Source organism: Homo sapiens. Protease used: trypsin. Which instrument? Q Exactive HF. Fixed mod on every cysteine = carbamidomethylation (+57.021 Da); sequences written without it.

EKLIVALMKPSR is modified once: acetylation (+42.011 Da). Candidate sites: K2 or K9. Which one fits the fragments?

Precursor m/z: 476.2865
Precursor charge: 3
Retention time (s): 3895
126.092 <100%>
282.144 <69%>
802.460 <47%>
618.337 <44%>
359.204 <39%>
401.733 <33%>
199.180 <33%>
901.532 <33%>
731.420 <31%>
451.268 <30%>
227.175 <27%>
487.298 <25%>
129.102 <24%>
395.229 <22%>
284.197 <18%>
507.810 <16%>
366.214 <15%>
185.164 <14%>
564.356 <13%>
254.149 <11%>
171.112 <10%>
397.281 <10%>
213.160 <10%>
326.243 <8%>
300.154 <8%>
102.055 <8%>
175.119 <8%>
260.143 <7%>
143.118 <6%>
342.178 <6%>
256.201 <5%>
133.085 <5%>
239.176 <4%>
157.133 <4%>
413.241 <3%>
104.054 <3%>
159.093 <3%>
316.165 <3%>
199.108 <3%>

Evidence: y(7)(2+) at 401.733, y(5) at 618.337 and y(7) at 802.460. Fits K2. Does not fit K9. The site is K2, and the peptide is written EK(ac)LIVALMKPSR.

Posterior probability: 99%
Fragment assignments: a(1) (102.06), imm(M) (104.05), imm(K(ac)-NH3) (126.09), imm(K(ac)) (143.12), VA internal (171.11), y(1) (175.12), IV-CO internal (185.16), LI-CO internal (199.18), IV internal (213.16), LI internal (227.18), K(ac)L-CO internal (256.20), MK internal (260.14), b(2)-H2O (282.14), K(ac)L internal (284.20), b(2) (300.15), LIV internal (326.24), y(3)-NH3 (342.18), y(3) (359.20), y(6)(2+) (366.21), b(3)-H2O (395.23), K(ac)LI internal (397.28), y(7)(2+) (401.73), b(3) (413.24), y(8)(2+) (451.27), y(4) (487.30), y(9)(2+) (507.81), y(10)(2+) (564.36), y(5) (618.34), y(6) (731.42), y(7) (802.46), y(8) (901.53)